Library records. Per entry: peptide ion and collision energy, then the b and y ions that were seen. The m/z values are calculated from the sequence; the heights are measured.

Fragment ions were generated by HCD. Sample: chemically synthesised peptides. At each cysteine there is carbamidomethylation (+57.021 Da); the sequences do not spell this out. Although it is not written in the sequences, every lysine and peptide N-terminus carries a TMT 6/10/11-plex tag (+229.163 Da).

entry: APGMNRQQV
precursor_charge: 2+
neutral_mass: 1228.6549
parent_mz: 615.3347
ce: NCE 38
mz: [246.145, 301.207, 428.737, 455.282, 465.235, 492.766, 530.305, 556.795, 586.322, 644.347, 700.365, 832.409, 856.466, 929.462]
intensity: [2, 100, 20, 13, 7, 6, 2, 9, 20, 5, 10, 8, 2, 95]
ann: ["y(2)", "b(1)", "b(6)^2", "b(3)", "y(8)^2", "b(7)^2", "y(4)", "b(8)^2", "b(4)", "y(5)", "b(5)", "y(7)", "b(6)", "y(8)"]

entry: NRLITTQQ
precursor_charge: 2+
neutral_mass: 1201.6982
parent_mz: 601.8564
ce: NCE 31
mz: [147.076, 275.135, 363.745, 376.183, 414.269, 464.793, 528.822, 726.482, 928.578, 1056.636]
intensity: [32, 12, 14, 7, 9, 15, 100, 16, 17, 31]
ann: ["y(1)", "y(2)", "b(4)^2", "y(3)", "b(5)^2", "b(6)^2", "b(7)^2", "b(4)", "b(6)", "b(7)"]

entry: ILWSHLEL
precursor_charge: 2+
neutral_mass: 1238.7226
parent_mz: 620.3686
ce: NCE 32
mz: [261.145, 343.254, 374.229, 433.758, 456.338, 490.300, 511.287, 554.821, 642.418, 729.450, 866.509, 897.483, 979.593]
intensity: [2, 4, 2, 100, 6, 36, 4, 58, 9, 48, 13, 2, 2]
ann: ["y(2)", "b(1)", "y(3)", "b(5)^2", "b(2)", "b(6)^2", "y(4)", "b(7)^2", "b(3)", "b(4)", "b(5)", "y(7)", "b(6)"]

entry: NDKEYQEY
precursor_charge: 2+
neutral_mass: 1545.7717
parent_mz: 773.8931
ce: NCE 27
mz: [182.081, 311.124, 344.213, 439.182, 459.240, 473.274, 554.806, 618.835, 683.356, 816.498, 945.541, 1088.546, 1108.604, 1203.573, 1236.662]
intensity: [2, 2, 5, 1, 26, 18, 16, 48, 100, 1, 6, 25, 7, 5, 3]
ann: ["y(1)", "y(2)", "b(1)", "y(3)", "b(2)", "b(4)^2", "b(5)^2", "b(6)^2", "b(7)^2", "b(3)", "b(4)", "y(6)", "b(5)", "y(7)", "b(6)"]

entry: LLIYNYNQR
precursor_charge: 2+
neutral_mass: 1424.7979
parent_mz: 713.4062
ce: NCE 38
mz: [175.119, 303.178, 343.254, 417.220, 456.338, 569.422, 580.284, 694.327, 732.486, 846.529, 857.390, 970.474, 1009.592, 1083.558, 1123.635]
intensity: [54, 11, 100, 7, 82, 76, 10, 14, 26, 44, 34, 28, 8, 46, 5]
ann: ["y(1)", "y(2)", "b(1)", "y(3)", "b(2)", "b(3)", "y(4)", "y(5)", "b(4)", "b(5)", "y(6)", "y(7)", "b(6)", "y(8)", "b(7)"]

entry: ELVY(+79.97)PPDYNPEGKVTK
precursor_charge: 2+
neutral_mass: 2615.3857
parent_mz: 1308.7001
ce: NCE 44
mz: [359.213, 376.276, 472.297, 477.323, 571.365, 576.392, 747.440, 814.395, 853.480, 902.006, 933.650, 990.671, 1123.527, 1216.767]
intensity: [97, 11, 100, 11, 65, 7, 2, 16, 2, 3, 2, 10, 1, 8]
ann: ["b(1)", "y(1)", "b(2)", "y(2)", "b(3)", "y(3)", "y(9)^2", "b(4)", "y(11)^2", "y(12)^2", "y(4)", "y(5)", "b(7)", "y(7)"]